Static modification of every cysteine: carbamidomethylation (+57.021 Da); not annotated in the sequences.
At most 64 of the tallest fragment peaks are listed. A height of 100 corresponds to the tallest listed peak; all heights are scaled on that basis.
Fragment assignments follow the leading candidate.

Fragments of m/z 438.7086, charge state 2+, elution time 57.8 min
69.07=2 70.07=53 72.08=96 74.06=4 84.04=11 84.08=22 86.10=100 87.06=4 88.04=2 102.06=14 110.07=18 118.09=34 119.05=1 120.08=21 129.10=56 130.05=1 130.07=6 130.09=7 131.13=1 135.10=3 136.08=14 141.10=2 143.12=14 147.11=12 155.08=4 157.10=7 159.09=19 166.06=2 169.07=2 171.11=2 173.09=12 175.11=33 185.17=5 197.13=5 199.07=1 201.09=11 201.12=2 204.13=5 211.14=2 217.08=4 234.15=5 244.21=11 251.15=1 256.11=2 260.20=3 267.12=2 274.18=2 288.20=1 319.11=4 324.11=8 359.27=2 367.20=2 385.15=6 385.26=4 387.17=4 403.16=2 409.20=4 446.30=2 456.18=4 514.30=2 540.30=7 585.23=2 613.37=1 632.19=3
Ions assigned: V immonium = 72.08, E-H2O immonium = 84.04, E immonium = 102.06, y1+ = 118.09, y2-H2O+ = 157.10, W immonium = 159.09, a2+ = 173.09, y2+ = 175.11, b2+ = 201.09, y3+ = 274.18, internal EWS-H2O = 385.15, b3+ = 387.17, internal EWS = 403.16, b4-H2O+ = 456.18, b5-H2O+ = 585.23
Peptide: AEWSEVGV (prob. 0.95)
Molecular formula: C39H57N9O14 | Monoisotopic mass: 875.4025 Da | Precursor mass error: +0.2 ppm | Intensity explained: 37% | Protein match: S-ribosylhomocysteine lyase (luxS, O24931) | Location: 148-155 | Taxon: Helicobacter pylori | Measured neutral mass: 875.403 Da | Order not fixed by the main ion series: A1-E2, S4-E5

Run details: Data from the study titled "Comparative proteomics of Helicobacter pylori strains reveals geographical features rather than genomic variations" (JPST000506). Digestion of the proteins employed trypsin.